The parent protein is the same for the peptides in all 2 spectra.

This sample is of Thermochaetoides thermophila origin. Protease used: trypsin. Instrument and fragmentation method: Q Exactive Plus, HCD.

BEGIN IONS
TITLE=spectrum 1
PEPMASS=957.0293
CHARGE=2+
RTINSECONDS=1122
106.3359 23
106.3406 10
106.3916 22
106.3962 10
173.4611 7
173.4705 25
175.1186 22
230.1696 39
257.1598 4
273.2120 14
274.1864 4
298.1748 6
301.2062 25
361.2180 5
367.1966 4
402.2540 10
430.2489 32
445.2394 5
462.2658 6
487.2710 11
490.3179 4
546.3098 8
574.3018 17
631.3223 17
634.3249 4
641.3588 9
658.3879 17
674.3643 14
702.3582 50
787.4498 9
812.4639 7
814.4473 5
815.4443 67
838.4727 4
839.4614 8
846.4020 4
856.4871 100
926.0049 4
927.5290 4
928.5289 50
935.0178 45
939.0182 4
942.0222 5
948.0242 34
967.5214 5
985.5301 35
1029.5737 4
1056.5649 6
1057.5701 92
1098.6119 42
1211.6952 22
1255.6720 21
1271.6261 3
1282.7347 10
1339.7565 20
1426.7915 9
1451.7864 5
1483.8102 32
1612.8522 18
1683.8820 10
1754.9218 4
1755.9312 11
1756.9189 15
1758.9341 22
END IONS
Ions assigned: y(1) +R = 175.12, y(2) +V = 274.19, y(3) +S = 361.22, y(4) +T = 462.27, y(6) +PV = 658.39, y(8) +PT = 856.49, y(9) +E = 985.53, y(10) +I = 1098.61, y(11) +I = 1211.70, y(12) +A = 1282.73, y(13) +G = 1339.76, y(14) +S = 1426.79, y(15) +G = 1483.81, y(16) +E = 1612.85, b(1) +[TMT6plex]-A = 301.21, b(2) +E = 430.25, b(3) +G = 487.27, b(4) +S = 574.30, b(5) +G = 631.32, b(6) +A = 702.36, b(7) +I = 815.44, b(8) +I = 928.53, b(9) +E = 1057.57, b(11) +PT = 1255.67, b(13) +PV = 1451.79, y(2)-NH3 = 257.16, y(4)-NH3 = 445.24, y(6)-NH3 = 641.36, y(8)-H2O = 838.47, y(8)-NH3 = 839.46, y(9)-H2O = 967.52, a(1) = 273.21, a(2) = 402.25, a(4) = 546.31, a(6) = 674.36, a(7) = 787.45, a(9) = 1029.57, parent-H2O^2 = 948.02, internal TPV = 298.17, tag ion = 230.17
Proposed sequence: [TMT6plex]-AEGSGAIIEPTPVTSVR
Posterior probability: 0.99

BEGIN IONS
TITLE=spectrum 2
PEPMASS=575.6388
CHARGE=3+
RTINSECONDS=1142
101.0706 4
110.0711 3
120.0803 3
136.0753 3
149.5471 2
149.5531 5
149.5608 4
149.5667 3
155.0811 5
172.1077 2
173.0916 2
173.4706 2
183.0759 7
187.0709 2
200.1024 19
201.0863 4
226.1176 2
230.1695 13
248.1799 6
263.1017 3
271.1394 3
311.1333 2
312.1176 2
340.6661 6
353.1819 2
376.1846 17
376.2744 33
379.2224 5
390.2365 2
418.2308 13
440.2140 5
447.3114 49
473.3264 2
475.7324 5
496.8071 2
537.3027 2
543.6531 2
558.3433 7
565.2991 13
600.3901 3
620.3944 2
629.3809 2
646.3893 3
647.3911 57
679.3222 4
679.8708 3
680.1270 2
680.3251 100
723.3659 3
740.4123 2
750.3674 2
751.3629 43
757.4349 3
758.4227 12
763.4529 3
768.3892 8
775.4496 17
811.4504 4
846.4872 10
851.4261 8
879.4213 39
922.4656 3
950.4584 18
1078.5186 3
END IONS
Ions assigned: y(1) +K[TMT6plex] = 376.27, y(2) +A = 447.31, y(4) +AE = 647.39, y(5) +Q = 775.45, y(6) +A = 846.49, b(2) +[TMT6plex]-GM = 418.23, b(3) +F = 565.30, b(4) +D = 680.33, b(5) +A = 751.36, b(6) +Q = 879.42, b(7) +A = 950.46, b(8) +Q = 1078.52, y(3)-H2O = 558.34, y(4)-H2O = 629.38, y(5)-H2O = 757.43, y(5)-NH3 = 758.42, y(5)-H2O^2 = 379.22, a(2) = 390.24, a(3) = 537.30, a(5) = 723.37, a(6) = 851.43, a(7) = 922.47, internal AQ-CO = 172.11, internal AE-CO = 173.09, internal AE-H2O = 183.08, internal DA = 187.07, internal AQ = 200.10, internal AE = 201.09, internal FD = 263.10, internal AQA = 271.14, imm Q = 101.07, imm F = 120.08, tag ion = 230.17
Proposed sequence: [TMT6plex]-GMFDAQAQAEAK[TMT6plex]
Posterior probability: 0.99

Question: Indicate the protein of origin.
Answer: ARF GTPase activator-like protein (CTHT_0038820, G0S3T9, Chaetomium thermophilum).

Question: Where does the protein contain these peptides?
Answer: AEGSGAIIEPTPVTSVR (306-322), GMFDAQAQAEAK (402-413).

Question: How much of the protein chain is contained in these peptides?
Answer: The sequence coverage is 29 of 494 residues, equal to 6%.